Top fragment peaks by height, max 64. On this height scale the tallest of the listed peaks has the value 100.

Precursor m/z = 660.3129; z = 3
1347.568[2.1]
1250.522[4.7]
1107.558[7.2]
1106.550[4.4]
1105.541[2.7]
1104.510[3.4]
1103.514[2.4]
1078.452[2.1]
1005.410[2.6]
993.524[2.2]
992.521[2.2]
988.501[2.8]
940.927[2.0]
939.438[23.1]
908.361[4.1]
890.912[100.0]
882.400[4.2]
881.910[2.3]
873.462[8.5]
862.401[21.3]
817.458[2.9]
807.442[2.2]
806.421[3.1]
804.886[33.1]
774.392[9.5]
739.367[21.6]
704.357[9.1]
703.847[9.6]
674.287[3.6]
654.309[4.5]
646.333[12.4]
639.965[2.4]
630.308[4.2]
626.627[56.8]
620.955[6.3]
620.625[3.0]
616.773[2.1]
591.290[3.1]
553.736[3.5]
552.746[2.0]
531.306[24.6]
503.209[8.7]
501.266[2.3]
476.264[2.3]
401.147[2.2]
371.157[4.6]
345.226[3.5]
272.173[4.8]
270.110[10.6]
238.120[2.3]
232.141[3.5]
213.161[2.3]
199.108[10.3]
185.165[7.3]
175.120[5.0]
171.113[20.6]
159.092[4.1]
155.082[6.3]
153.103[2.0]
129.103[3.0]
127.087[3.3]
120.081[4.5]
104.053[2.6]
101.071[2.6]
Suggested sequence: TPGDMAFRDDVQDWLGR
ID confidence: firm
Not ruled out: none found
Modified residues: none
Elemental formula: C85H127N25O28S
Calculated mass: 1977.9003 Da
Bonds covered: 15 of 16
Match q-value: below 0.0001
Protein's organism: Nitratidesulfovibrio vulgaris
Residues whose order the peaks leave open: none
Fragment matches:
1347.568[2.1] (?)
1250.522[4.7] (?)
1107.558[7.2] (?)
1106.550[4.4] (?)
1105.541[2.7] (?)
1104.510[3.4] (?)
1103.514[2.4] (y9)
1078.452[2.1] (?)
1005.410[2.6] (?)
993.524[2.2] (?)
992.521[2.2] (?)
988.501[2.8] (?)
940.927[2.0] (?)
939.438[23.1] (y16++)
908.361[4.1] (?)
890.912[100.0] (y15++)
882.400[4.2] (y15-NH3++)
881.910[2.3] (y15-H2O++)
873.462[8.5] (y7)
862.401[21.3] (y14++)
817.458[2.9] (?)
807.442[2.2] (?)
806.421[3.1] (?)
804.886[33.1] (y13++)
774.392[9.5] (y6)
739.367[21.6] (y12++)
704.357[9.1] (?)
703.847[9.6] (y11++)
674.287[3.6] (?)
654.309[4.5] (precursor-H2O+++)
646.333[12.4] (y5)
639.965[2.4] (?)
630.308[4.2] (y10++)
626.627[56.8] (y16+++)
620.955[6.3] (?)
620.625[3.0] (?)
616.773[2.1] (?)
591.290[3.1] (?)
553.736[3.5] (b10++)
552.746[2.0] (?)
531.306[24.6] (y4)
503.209[8.7] (?)
501.266[2.3] (?)
476.264[2.3] (?)
401.147[2.2] (?)
371.157[4.6] (b4)
345.226[3.5] (y3)
272.173[4.8] (?)
270.110[10.6] (internal PGD)
238.120[2.3] (b3-H2O)
232.141[3.5] (y2)
213.161[2.3] (?)
199.108[10.3] (b2)
185.165[7.3] (?)
175.120[5.0] (y1)
171.113[20.6] (a2)
159.092[4.1] (immonium W)
155.082[6.3] (internal PG)
153.103[2.0] (?)
129.103[3.0] (?)
127.087[3.3] (internal PG-CO)
120.081[4.5] (immonium F)
104.053[2.6] (immonium M)
101.071[2.6] (immonium Q)

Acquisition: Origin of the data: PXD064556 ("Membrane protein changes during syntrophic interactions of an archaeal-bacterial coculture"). The study covers Nitratidesulfovibrio vulgaris str. Hildenborough and Methanococcus maripaludis S2. The study examines how membrane proteins change when the methanogenic archaeon Methanococcus maripaludis grows in syntrophic coculture with the bacterium Desulfovibrio vulgaris. Monocultures of each partner and cocultures were grown anaerobically in CCMA medium to stationary phase, in 5 biological replicates each, and analysed by label-free proteomics. Recorded for this sample: material: whole cells; medium: CCMA medium, anaerobic, 37 °C; time: stationary phase. Proteins were subjected to digestion with trypsin. The peptide ions were fragmented by HCD; the mass spectrometer was Orbitrap Exploris 480.